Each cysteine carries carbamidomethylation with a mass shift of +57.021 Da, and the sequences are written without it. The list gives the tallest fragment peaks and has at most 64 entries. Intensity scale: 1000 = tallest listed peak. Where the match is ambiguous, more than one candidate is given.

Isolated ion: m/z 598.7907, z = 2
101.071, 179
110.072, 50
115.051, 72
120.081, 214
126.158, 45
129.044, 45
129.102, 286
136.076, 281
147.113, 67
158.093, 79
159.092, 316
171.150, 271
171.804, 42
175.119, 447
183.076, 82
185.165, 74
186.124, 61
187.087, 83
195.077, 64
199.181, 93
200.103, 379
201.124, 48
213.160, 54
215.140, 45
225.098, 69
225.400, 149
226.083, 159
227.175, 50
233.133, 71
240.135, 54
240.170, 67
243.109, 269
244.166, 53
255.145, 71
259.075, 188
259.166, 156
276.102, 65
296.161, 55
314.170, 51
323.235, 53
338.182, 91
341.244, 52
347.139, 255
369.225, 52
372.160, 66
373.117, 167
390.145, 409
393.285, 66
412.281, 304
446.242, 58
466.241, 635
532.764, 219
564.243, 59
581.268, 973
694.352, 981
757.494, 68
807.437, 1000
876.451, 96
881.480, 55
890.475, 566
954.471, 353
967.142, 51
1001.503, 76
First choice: [Carbamyl]-AQM[Oxidation]LLDQYR
Conf.: likely
Next best: none
Neutral mass: 1195.567 Da
Fragment annotation: 101.071 imm(Q), 115.051 b1, 136.076 imm(Y), 158.093 y1-NH3, 175.119 y1, 199.181 internal LL-CO, 225.098 b2-H2O, 226.083 b2-NH3, 227.175 internal LL, 243.109 b2, 276.102 internal QM[Oxidation], 338.182 y2, 373.117 b3-NH3, 390.145 b3, 466.241 y3, 532.764 y8-H2O 2+, 564.243 y4-NH3, 581.268 y4, 694.352 y5, 807.437 y6, 890.475 y7-CH4SO, 954.471 y7

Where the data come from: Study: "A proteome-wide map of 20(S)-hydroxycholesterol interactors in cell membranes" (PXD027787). Source organism: Mus musculus. Recorded for this sample: strain: NIH3T3; material: cell lysate; extract: biotinylated 20(S)-hydroxycholesterol probe pulldown. Peptides were generated by digestion with trypsin. The peptide ions were fragmented by HCD.